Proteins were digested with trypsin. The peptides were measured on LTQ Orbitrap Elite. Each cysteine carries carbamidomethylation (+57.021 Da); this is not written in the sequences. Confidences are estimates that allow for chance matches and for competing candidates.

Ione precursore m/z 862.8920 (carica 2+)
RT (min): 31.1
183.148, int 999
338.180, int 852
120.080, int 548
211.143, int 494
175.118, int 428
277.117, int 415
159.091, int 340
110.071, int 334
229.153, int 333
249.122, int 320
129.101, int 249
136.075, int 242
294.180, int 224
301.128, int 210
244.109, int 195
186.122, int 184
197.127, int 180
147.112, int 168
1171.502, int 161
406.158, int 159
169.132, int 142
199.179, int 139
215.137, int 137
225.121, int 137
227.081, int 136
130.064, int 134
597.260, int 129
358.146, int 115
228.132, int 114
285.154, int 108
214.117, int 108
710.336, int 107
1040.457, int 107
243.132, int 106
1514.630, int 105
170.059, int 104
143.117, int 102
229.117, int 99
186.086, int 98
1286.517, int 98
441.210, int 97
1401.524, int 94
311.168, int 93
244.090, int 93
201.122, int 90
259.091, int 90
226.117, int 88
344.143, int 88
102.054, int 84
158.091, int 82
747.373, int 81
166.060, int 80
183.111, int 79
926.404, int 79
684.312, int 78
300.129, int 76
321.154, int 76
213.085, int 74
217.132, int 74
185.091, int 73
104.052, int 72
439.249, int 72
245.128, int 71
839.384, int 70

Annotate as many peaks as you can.
102.054 (E immonium), 104.052 (M immonium), 136.075 (Y immonium), 158.091 (y1-NH3), 175.118 (y1), 183.148 (a2), 211.143 (b2), 321.154 (y2-NH3), 338.180 (y2), 344.143 (int. LDD), 439.249 (b4), 597.260 (y5), 710.336 (y6), 839.384 (y7), 926.404 (y8), 1040.457 (y9), 1171.502 (y10), 1286.517 (y11), 1514.630 (y13)

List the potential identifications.
1. PLLDDMNSELSGDYR - 99%

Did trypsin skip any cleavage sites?
No missed sites.

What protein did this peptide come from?
Annexin (CLF_101909, H2KPF9, Clonorchis sinensis), residues 361 to 375; the same sequence is also encoded elsewhere (other genes: 1).

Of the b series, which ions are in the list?
b2 and b4.